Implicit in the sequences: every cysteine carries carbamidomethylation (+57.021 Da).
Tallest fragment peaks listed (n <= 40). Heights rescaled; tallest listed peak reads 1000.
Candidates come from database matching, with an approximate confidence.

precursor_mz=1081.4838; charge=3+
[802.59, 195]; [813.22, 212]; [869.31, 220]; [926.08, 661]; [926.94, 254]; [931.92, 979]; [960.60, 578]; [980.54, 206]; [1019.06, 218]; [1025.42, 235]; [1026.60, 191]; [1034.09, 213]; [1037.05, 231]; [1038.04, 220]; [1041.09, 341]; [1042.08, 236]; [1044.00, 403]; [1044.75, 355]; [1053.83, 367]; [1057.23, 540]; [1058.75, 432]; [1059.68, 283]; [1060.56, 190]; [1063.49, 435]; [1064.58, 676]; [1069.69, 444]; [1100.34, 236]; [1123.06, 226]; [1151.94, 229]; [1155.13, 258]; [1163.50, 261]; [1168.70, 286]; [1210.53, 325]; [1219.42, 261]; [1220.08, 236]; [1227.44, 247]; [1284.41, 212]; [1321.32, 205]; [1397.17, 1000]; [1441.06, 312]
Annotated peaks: 813.22 y24+++; 926.08 y19++; 960.60 y28+++; 1025.42 y21++; 1041.09 b19++; 1064.58 b9; 1219.42 y24++
Possible peptides: {"ESFSPEEEEEAKSEGTSARPGSEAMVASSAR": 0.60}
Observed mass: 3241.430 Da

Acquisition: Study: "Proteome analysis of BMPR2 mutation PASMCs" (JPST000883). Origin (species): Mus musculus. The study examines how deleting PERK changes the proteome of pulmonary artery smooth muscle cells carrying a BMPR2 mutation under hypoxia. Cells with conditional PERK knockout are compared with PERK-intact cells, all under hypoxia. Sample details: material: pulmonary artery smooth muscle cells; treatment: hypoxia. Proteolysis was carried out with trypsin. Instrument = Orbitrap Fusion ETD. Expect fragment mass errors of up to 0.5 m/z.